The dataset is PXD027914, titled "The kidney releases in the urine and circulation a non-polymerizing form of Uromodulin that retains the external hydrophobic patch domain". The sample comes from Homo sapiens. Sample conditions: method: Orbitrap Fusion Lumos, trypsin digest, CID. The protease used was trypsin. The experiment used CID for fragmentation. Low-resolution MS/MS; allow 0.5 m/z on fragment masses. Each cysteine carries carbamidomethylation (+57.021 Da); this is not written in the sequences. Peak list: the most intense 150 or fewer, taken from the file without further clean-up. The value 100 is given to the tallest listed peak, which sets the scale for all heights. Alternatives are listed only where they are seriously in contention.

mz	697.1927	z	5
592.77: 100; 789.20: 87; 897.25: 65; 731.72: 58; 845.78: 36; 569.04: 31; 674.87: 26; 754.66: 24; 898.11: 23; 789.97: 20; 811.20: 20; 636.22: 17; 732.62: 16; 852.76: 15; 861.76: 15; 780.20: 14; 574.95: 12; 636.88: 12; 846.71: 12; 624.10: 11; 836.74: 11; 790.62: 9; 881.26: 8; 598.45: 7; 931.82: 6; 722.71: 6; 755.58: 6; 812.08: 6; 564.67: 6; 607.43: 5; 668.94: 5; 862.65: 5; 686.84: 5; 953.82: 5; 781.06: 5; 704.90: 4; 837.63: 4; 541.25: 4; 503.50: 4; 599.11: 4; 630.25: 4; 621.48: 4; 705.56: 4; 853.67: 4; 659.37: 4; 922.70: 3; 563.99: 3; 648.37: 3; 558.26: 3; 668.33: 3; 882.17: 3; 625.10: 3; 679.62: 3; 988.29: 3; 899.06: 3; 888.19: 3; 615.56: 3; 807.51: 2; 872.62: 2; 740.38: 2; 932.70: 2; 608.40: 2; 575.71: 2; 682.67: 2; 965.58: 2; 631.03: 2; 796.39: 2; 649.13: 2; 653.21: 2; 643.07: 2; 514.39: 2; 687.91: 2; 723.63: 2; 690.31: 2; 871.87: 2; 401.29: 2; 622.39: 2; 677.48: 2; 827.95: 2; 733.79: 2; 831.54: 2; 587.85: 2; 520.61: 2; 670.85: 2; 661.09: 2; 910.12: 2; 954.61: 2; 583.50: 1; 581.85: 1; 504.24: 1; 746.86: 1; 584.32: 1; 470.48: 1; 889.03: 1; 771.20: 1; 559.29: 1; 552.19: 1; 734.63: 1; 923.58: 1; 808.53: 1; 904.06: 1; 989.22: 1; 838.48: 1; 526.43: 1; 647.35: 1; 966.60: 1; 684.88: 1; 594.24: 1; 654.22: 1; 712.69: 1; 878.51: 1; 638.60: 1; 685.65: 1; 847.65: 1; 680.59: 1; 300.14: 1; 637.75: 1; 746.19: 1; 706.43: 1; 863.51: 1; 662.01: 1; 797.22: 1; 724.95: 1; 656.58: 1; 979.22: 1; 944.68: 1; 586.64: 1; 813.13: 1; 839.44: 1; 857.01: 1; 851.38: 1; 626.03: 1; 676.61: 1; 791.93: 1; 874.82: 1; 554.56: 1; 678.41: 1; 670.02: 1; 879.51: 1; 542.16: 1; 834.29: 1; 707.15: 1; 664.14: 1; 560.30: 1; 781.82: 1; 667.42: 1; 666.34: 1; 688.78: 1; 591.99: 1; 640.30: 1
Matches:
* ALDREREPSLQLVLTALDGGTPALSASLPIHIK: 99%
Modifications: none | Calculated mass: 3480.9304 Da | Precursor mass error: -0.9 ppm | Bond coverage: 10 of 32 | Residues whose order the peaks leave open: A1-V13, G19-T21, P22-L24, S25-A26, S27-L28, P29-K33
Ion assignments: 607.43 -> y5; 608.40 -> y5 M+1; 624.10 -> y12++; 636.22 -> b17+++; 731.72 -> y15++; 754.66 -> b13++; 780.20 -> y16-H2O++; 789.20 -> y16++; 790.62 -> y7-NH3; 807.51 -> y7; 808.53 -> y7 M+1; 811.20 -> b14++; 836.74 -> y17-H2O++; 845.78 -> y17++; 861.76 -> b15++; 897.25 -> b16++; 965.58 -> y9; 966.60 -> y9 M+1